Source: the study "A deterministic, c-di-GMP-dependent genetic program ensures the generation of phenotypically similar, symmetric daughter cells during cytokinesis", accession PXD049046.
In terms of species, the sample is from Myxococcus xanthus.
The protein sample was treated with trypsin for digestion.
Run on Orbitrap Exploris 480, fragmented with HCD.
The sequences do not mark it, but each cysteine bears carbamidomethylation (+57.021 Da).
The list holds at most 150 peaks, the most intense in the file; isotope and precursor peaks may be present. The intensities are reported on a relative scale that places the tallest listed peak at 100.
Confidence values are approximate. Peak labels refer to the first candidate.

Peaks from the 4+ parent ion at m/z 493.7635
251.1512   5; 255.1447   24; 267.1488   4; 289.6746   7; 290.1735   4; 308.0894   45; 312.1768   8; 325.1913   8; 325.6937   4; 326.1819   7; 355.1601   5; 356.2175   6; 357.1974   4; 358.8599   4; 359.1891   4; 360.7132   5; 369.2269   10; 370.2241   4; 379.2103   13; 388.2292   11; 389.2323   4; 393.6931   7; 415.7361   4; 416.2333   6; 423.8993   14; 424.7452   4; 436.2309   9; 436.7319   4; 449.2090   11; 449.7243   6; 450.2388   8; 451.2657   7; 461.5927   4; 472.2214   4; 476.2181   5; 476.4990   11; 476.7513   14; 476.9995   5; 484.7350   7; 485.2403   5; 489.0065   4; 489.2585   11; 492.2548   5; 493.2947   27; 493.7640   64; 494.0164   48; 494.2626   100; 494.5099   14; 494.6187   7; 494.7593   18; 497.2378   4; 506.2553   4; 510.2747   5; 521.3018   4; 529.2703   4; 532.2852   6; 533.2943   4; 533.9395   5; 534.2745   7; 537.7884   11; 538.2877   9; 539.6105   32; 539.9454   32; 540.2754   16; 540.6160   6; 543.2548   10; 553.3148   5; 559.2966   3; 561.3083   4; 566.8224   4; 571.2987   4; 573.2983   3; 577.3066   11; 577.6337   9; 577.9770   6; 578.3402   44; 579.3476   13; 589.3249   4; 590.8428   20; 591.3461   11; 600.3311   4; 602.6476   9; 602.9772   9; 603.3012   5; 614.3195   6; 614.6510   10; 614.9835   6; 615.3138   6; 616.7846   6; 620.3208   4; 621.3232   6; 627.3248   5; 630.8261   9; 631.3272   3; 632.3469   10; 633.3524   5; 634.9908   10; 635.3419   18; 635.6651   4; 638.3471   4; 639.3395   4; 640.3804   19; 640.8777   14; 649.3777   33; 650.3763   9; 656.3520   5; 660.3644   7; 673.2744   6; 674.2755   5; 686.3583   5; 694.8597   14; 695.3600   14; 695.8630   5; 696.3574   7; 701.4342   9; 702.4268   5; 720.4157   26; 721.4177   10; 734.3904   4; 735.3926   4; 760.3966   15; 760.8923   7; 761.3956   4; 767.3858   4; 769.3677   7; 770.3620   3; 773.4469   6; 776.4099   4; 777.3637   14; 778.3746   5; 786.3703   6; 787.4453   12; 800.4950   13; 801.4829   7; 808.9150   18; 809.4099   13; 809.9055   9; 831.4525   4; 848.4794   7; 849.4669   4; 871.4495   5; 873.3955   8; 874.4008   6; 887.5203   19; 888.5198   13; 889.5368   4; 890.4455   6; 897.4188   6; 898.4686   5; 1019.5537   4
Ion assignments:
- p^4 2nd isotope, 494.2626
- p^4, 493.7640
- p^4 isotope, 494.0164
- y(5), 578.3402
- y(6), 649.3777
- y(15)^3, 539.6105
- y(15)^3 isotope, 539.9454
- y(7), 720.4157
- y(15)^2, 808.9150
- y(15)^3 2nd isotope, 540.2754
- y(14)^2, 760.3966
- y(13)^2 isotope, 695.3600
- y(13)^2, 694.8597
- p^4 3rd isotope, 494.5099
- y(15)^2 isotope, 809.4099
- y(5) isotope, 579.3476
- y(16)^3, 577.3066
- y(10)^2, 537.7884
- y(9)^2, 489.2585
- y(7) isotope, 721.4177
- y(6)-NH3, 632.3469
- y(15)^2 2nd isotope, 809.9055
- y(6) isotope, 650.3763
- y(12)^2, 630.8261
- y(10)^2 isotope, 538.2877
- y(6)^2, 325.1913
- y(5)^2, 289.6746
- y(14)^2 isotope, 760.8923
- y(8), 848.4794
- b(3), 356.2175
- y(8)-NH3^2, 416.2333
- y(13)-NH3^2, 686.3583
- internal-PEQ, 355.1601
- y(13)^2 2nd isotope, 695.8630
- y(6)-NH3 isotope, 633.3524
- b(8), 898.4686
- y(7)^2, 360.7132
- y(10)^3, 358.8599
- y(17)^3, 620.3208
- y(6)^2 isotope, 325.6937
- y(14)^2 2nd isotope, 761.3956
- internal-PEQAA, 497.2378
- y(10)-NH3^2, 529.2703
- internal-PMK, 357.1974
- y(5)-NH3, 561.3083
- internal-PMKD, 472.2214
- y(8)^2, 424.7452
- y(5)^2 isotope, 290.1735
- y(8)-NH3, 831.4525
- y(12)^2 isotope, 631.3272
Shortlist:
* IELPMKDAPEQAAGAFRK (confidence 0.99)
Modified residues: none
Theoretical neutral mass: 1971.0248 Da
Precursor mass error: +0.1 ppm
Measured neutral mass: 1971.025 Da
Order taken from the database: D7-A8, G14-K18